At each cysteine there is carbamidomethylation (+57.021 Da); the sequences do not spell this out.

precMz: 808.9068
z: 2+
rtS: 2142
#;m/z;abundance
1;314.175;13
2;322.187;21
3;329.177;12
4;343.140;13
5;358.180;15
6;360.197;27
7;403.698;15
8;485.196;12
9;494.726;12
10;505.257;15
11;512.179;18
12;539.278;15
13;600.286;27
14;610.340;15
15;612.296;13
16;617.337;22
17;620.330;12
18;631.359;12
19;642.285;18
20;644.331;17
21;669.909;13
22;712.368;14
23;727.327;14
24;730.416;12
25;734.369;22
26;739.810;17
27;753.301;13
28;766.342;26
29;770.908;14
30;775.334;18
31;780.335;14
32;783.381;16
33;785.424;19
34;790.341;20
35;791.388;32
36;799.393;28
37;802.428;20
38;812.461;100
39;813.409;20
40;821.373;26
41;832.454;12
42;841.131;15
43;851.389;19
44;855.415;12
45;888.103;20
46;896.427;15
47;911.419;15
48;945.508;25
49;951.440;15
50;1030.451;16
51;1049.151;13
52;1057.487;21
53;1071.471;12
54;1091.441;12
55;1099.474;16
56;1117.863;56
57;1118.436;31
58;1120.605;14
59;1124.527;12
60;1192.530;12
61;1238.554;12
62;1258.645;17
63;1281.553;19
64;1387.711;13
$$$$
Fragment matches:
360.197: y3
617.337: y6
730.416: y7
945.508: y9
1387.711: y12
Candidates, best first:
1. TQQWQNTITGVGQR [high, 90%]
Modifications: none
Theoretical neutral mass: 1615.8067 Da
Source protein: (thale cress) hypothetical protein (At3g05850, A0A384KT86)
Taxon: Arabidopsis thaliana
Measured neutral mass: 1615.799 Da

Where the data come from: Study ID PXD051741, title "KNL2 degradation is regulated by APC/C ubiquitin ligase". Source organism: Arabidopsis thaliana. Sample conditions: extract: IgG bead affinity purification, in-gel tryptic digest. Enzyme used for proteolysis: trypsin. Note that the instrument was maXis.